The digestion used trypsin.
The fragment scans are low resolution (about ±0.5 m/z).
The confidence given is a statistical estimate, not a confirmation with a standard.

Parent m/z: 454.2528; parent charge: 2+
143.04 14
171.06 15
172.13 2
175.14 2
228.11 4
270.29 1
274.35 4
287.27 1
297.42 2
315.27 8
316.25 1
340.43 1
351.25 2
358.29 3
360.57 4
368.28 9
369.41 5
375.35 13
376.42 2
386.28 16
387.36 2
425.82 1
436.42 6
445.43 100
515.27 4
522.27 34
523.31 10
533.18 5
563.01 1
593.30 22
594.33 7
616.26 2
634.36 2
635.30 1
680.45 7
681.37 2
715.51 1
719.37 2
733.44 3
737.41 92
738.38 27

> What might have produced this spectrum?
* GIGSAFTVR (very high)

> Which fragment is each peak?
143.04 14 a2
171.06 15 b2
172.13 2 n/a
175.14 2 n/a
228.11 4 b3
270.29 1 n/a
274.35 4 y2
287.27 1 n/a
297.42 2 n/a
315.27 8 b4
316.25 1 n/a
340.43 1 n/a
351.25 2 n/a
358.29 3 n/a
360.57 4 n/a
368.28 9 b5-H2O
369.41 5 n/a
375.35 13 y3
376.42 2 y3 13C
386.28 16 b5
387.36 2 b5 13C
425.82 1 n/a
436.42 6 n/a
445.43 100 parent-H2O^2+
515.27 4 b6-H2O
522.27 34 y4
523.31 10 y4 13C
533.18 5 b6
563.01 1 n/a
593.30 22 y5
594.33 7 y5 13C
616.26 2 b7-H2O
634.36 2 b7
635.30 1 b7 13C
680.45 7 y6
681.37 2 y6 13C
715.51 1 n/a
719.37 2 n/a
733.44 3 b8
737.41 92 y7
738.38 27 y7 13C

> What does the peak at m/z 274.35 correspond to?
Ion: y2. m/z: 274.35. Corresponds to the last 2 residues (VR), charge 1+.

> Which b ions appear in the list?
b2, b3, b4, b5, b6, b7 and b8.